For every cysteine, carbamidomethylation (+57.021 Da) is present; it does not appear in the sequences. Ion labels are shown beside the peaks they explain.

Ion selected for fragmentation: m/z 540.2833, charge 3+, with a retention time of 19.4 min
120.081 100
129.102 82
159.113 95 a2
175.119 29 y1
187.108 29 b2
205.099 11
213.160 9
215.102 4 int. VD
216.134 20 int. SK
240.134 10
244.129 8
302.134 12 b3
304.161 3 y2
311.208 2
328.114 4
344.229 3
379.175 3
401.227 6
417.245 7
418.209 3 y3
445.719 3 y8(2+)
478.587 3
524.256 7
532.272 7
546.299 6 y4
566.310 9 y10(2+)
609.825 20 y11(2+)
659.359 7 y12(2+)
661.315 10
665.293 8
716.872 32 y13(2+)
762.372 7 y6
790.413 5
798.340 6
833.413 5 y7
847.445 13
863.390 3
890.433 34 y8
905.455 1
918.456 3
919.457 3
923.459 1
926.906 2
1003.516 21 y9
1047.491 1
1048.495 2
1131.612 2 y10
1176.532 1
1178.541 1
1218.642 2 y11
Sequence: SVDVSKLGASEKNER (99%)
Theoretical neutral mass: 1617.8322 Da | Explained intensity: 52% | Source protein: DnaJ homolog subfamily C member 1 (DNAJC1, Q96KC8) | Neutral mass: 1617.828 Da | Order taken from the database: S1-V2, S10-E11

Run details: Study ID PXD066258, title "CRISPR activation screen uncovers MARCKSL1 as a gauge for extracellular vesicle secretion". The analysed material came from Homo sapiens. The digesting enzyme was trypsin. Ion dissociation was performed by HCD.